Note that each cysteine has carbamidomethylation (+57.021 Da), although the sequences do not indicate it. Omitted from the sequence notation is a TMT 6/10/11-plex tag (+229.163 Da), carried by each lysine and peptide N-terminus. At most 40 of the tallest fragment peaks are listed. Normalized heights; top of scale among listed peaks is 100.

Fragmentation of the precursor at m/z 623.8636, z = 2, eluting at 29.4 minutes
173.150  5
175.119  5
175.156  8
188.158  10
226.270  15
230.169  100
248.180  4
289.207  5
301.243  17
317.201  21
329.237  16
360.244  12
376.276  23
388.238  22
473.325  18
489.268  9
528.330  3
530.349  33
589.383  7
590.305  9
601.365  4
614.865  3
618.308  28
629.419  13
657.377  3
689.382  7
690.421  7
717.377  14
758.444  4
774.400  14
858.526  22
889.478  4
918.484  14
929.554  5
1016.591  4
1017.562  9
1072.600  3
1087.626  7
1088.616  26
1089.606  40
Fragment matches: 376.276: y1 +K; 473.325: y2 +P; 530.349: y3 +G; 629.419: y4 +V; 918.484: y6 +CE; 329.237: b1 +V; 489.268: b2 +C; 618.308: b3 +E; 717.377: b4 +V; 774.400: b5 +G; 301.243: a1; 689.382: a4; 614.865: parent-H2O^2; 230.169: tag ion
Peptide call: VCEVGPK
How sure: 0.99
Modified residues: only the fixed ones
Molecular formula: C49[13C]8H97N11[15N]2O15S
Calculated mass: 1245.7157 Da
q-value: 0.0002
Measured neutral mass: 1245.713 Da

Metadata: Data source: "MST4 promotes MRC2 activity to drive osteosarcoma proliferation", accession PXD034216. The biological material was derived from Homo sapiens. Recorded for this sample: strain: SaOS-2; material: osteosarcoma cells; tmt mix: MST4 overexpression and empty vector control, three replicates each. The protein sample was treated with trypsin for digestion. The spectra come from Orbitrap Fusion, and fragmentation was by HCD.